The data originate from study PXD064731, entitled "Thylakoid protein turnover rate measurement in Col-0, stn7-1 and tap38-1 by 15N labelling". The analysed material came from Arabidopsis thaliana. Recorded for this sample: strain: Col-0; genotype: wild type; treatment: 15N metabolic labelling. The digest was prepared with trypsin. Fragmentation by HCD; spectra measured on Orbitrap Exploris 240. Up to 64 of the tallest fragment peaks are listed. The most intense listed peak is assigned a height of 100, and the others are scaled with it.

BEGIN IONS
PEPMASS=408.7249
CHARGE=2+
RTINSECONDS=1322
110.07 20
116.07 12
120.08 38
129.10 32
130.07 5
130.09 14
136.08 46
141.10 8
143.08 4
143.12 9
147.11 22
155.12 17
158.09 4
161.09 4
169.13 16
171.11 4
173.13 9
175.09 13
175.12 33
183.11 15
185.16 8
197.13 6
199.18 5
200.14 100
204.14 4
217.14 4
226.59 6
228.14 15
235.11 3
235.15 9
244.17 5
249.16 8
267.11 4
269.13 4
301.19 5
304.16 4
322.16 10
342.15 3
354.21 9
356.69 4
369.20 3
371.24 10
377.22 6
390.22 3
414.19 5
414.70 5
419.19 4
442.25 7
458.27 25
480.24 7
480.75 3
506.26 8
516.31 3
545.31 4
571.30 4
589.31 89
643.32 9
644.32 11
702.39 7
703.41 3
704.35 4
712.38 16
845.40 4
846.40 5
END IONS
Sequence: NIMSPVR
Confidence: near certain
Formula: C34H61N11O10S; Mass error: +3.5 ppm; Explained intensity: 37%; Bonds covered: 4 of 6; Neutral mass: 815.435 Da; Order not shown by the fragments: N1-I2, P5-V6
Assigned peaks: y1-NH3 at 158.09 | y1 at 175.12 | a2 at 200.14 | b2 at 228.14 | b3-NH3 at 342.15 | y3-NH3 at 354.21 | y3 at 371.24 | y4 at 458.27 | y5-H2O at 571.30 | y5 at 589.31